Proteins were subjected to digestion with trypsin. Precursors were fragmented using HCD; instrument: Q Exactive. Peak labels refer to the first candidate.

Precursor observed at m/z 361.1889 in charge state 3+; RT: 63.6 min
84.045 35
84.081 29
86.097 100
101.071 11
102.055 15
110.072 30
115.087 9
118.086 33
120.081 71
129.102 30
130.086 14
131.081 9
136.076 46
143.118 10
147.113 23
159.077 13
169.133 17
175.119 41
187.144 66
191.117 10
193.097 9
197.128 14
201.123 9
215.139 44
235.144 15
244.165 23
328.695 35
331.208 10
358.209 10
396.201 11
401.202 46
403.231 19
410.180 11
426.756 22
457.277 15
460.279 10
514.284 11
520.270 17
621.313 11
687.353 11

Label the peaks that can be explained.
86.097 → immonium L/I
110.072 → immonium H
120.081 → immonium F
131.081 → a2
159.077 → b2
175.119 → y1
403.231 → y3
687.353 → y5

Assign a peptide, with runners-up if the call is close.
ASHVFHIDR (prob. 90%)